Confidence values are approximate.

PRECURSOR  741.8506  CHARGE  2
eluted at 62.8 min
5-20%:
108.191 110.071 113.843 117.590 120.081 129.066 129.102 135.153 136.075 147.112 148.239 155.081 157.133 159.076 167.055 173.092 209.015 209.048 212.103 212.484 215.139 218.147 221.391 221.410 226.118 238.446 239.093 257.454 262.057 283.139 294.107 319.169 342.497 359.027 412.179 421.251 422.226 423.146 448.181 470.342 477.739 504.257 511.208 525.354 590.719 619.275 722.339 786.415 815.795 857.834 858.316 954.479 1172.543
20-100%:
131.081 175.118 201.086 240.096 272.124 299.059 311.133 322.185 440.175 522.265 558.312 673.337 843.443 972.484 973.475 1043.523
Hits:
1. [Gln->pyro-Glu]-QQAEAEGLDHVFR (confidence 0.99)
Mods: cyclisation to pyroglutamate on the N-terminus | Elemental formula: C64H95N19O22 | Intensity explained: 67% | Bonds covered: 11 of 12 | Protein's organism: Nitrospira moscoviensis | Neutral mass: 1481.687 Da | Residues the ladder does not order: Q1-Q2
Peak assignments: 110.071 [immonium H] | 120.081 [immonium F] | 173.092 [internal AE-CO] | 175.118 [y(1)] | 201.086 [internal AE] | 212.103 [a(2)] | 240.096 [b(2)] | 272.124 [internal AEA] | 283.139 [a(3)] | 294.107 [b(3)-NH3] | 311.133 [b(3)] | 322.185 [y(2)] | 412.179 [a(4)] | 421.251 [y(3)] | 422.226 [y(7) 2+] | 423.146 [b(4)-NH3] | 440.175 [b(4)] | 477.739 [y(8)-H2O 2+] | 511.208 [b(5)] | 522.265 [y(9) 2+] | 558.312 [y(4)] | 673.337 [y(5)] | 786.415 [y(6)] | 843.443 [y(7)] | 954.479 [y(8)-H2O] | 972.484 [y(8)] | 1043.523 [y(9)]

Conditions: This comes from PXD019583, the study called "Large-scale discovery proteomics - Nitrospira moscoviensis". The sample is from Nitrospira moscoviensis. Sample conditions: run type: fraction series; strain: M-1; genome: NZ_CP011801.1; material: cells; medium: NOB mineral salts medium with nitrite; setting: membrane bioreactor, steady state; extract: soluble protein fraction, high pH reversed-phase fractionated; fraction: high pH fraction 3. Protein digestion was performed with trypsin. The instrument in this experiment was Q Exactive.